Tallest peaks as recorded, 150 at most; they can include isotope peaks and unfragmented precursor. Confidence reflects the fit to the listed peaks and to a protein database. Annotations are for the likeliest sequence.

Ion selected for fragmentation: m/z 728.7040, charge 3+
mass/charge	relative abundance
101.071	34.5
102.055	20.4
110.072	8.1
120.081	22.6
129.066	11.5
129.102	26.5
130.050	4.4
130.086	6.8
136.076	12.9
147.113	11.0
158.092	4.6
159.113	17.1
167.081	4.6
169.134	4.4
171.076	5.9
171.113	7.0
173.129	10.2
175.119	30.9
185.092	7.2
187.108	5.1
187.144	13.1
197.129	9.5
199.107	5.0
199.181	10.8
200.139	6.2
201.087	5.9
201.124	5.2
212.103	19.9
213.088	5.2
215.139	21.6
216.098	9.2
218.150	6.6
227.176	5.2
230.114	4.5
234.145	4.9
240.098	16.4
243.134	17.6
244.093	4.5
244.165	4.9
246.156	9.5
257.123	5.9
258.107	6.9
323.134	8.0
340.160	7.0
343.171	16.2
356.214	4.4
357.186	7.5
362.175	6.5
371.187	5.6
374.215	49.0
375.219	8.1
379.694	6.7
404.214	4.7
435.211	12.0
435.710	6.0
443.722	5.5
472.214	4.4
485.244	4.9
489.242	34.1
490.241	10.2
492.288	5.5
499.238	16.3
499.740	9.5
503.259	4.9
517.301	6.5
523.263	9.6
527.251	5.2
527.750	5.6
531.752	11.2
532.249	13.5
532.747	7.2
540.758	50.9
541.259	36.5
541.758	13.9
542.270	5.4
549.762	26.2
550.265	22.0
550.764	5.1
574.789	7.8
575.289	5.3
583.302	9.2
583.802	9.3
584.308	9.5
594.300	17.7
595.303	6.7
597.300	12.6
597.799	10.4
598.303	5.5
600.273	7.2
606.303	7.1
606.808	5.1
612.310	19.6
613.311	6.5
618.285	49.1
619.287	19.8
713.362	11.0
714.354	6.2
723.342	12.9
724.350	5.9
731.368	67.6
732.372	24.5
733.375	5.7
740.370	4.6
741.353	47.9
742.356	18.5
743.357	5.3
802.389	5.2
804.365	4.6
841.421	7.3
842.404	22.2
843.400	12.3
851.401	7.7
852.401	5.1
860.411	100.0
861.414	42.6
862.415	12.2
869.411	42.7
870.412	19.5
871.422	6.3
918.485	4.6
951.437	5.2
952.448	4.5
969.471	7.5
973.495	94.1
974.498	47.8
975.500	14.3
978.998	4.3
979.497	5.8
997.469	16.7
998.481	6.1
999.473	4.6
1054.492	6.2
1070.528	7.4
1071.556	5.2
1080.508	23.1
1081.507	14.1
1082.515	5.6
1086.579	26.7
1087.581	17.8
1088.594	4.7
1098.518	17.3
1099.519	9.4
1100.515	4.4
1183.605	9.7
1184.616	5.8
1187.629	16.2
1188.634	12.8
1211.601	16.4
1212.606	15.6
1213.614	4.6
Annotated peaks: y1 +R (175.119), y2 +A (246.156), y3 +Q (374.215), y4 +D (489.242), y5 +E (618.285), y6 +L (731.368), y7 +E (860.411), y8 +I (973.495), y9 +L (1086.579), y10 +T (1187.629), b3 +EGR (343.171), b6 +PTA (612.310), b7 +E (741.353), b8 +Q (869.411), b8^2 (435.211), b9 +Q (997.469), b9^2 (499.238), b10 +T (1098.518), b10^2 (549.762), b11 +L (1211.601), b11^2 (606.303), y1-NH3 (158.092), y3-NH3 (357.186), y4-NH3 (472.214), y5-H2O (600.273), y6-H2O (713.362), y7-H2O (842.404), b4-NH3^2 (212.103), b5-H2O (523.263), b6-H2O (594.300), b7-H2O (723.342), b7-H2O^2 (362.175), b8-H2O (851.401), b10-H2O (1080.508), b10-H2O^2 (540.758), b11-H2O^2 (597.300), a1 (102.055), a8 (841.421), a9 (969.471), a10 (1070.528), a11 (1183.605), int PT-CO (171.113), int TL-CO (187.144), int TL-H2O (197.129), int PT (199.107), int LI-CO (199.181), int AE (201.087), int TL (215.139), int DQ-CO (216.098), int LI (227.176), int QT (230.114), int EQ-H2O (240.098), int IE (243.134), int DQ (244.093), int QQ (257.123), int EQ (258.107), immonium Q (101.071), y3 M+1 (375.219), b8^2 M+1 (435.710), y4 M+1 (490.241), b9^2 M+1 (499.740), b10-H2O^2 M+1 (541.259), b10-H2O^2 M+2 (541.758), b10^2 M+1 (550.265), b10^2 M+2 (550.764), b6-H2O M+1 (595.303), b11-H2O^2 M+1 (597.799), b11-H2O^2 M+2 (598.303), b11^2 M+1 (606.808), b6 M+1 (613.311), y5 M+1 (619.287), b7-H2O M+1 (724.350), y6 M+1 (732.372), y6 M+2 (733.375), b7 M+1 (742.356), b7 M+2 (743.357), y7-H2O M+1 (843.400), b8-H2O M+1 (852.401), y7 M+1 (861.414), y7 M+2 (862.415), b8 M+1 (870.412), b8 M+2 (871.422), y8 M+1 (974.498), y8 M+2 (975.500), b10-H2O M+1 (1081.507), b10-H2O M+2 (1082.515), y9 M+1 (1087.581), y9 M+2 (1088.594), b10 M+1 (1099.519), b10 M+2 (1100.515), a11 M+1 (1184.616), y10 M+1 (1188.634), b11 M+1 (1212.606), b11 M+2 (1213.614)
Top candidate: EGRPTAEQQTLIELEDQAR, probability 99%
Modified residues: none; Calculated mass: 2183.0818 Da; Error: +3.8 ppm; Intensity explained: 80%; Bond coverage: 14 of 18; Observed mass: 2183.090 Da; Order not shown by the fragments: E1-R3, P4-A6

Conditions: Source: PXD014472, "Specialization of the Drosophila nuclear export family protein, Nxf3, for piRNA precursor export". Sample organism: Drosophila melanogaster. The study asks how piRNA precursors from dual-strand clusters in Drosophila ovaries are exported from the nucleus, and identifies Bootlegger and Nxf3 as required factors. Nxf3 was immunoprecipitated from wild-type ovaries and its co-purifying proteins were identified by mass spectrometry. Conditions of this sample: strain: w1118; material: ovary; genotype: wild type (control); time: 3-5 days old; treatment: Nxf3 immunoprecipitation; extract: anti-Nxf3 immunoprecipitate, on-bead trypsin digest. Cleaved with trypsin. Spectra from Q Exactive HF, fragmentation method HCD.